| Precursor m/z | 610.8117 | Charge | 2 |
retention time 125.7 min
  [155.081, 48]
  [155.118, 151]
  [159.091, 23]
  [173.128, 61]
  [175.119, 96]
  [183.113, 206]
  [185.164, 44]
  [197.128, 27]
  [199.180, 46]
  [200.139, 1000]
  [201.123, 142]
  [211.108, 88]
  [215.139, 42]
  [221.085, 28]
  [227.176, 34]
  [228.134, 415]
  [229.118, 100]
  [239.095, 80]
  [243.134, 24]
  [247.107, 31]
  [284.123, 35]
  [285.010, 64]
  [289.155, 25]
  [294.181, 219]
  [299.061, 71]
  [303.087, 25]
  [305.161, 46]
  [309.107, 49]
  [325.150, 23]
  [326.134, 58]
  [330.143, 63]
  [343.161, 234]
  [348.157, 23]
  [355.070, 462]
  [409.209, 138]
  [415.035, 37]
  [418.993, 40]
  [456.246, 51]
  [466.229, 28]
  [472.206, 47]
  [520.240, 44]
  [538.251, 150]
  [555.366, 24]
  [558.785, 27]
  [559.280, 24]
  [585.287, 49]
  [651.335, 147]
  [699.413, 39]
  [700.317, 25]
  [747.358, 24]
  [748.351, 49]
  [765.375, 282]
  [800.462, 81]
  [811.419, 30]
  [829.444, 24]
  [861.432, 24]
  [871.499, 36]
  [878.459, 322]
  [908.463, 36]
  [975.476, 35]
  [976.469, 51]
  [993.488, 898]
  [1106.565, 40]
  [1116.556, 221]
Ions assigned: 294.181 y2, 409.209 y3, 538.251 y4, 651.335 y5, 765.375 y6, 878.459 y7, 993.488 y8, 1106.565 y9, 228.134 b2, 343.161 b3, 456.246 b4, 520.240 y4-H2O, 748.351 y6-NH3, 861.432 y7-NH3, 975.476 y8-H2O, 976.469 y8-NH3, 211.108 b2-NH3, 325.150 b3-H2O, 326.134 b3-NH3, 200.139 a2, 201.123 int LD-CO, 215.139 int LE-CO, 229.118 int LD, 243.134 int LE, 472.206 int NLED
Candidates, best first: {"NLDLNLEDFK": "secure, 99%"}
Mods: none; Calculated monoisotopic mass: 1219.6085 Da; Precursor error: +0.3 ppm; Bond coverage: 8 of 9; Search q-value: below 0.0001; Source protein: Glycine--tRNA ligase beta subunit (glyS, O67898); Protein's organism: Aquifex aeolicus; Measured neutral mass: 1219.609 Da; Residues the ladder does not order: F9-K10

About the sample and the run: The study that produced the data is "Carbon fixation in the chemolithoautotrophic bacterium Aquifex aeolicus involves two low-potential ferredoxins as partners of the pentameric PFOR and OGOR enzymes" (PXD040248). Species: Aquifex aeolicus. The digest was prepared with trypsin. Spectra were recorded on Q Exactive using HCD fragmentation.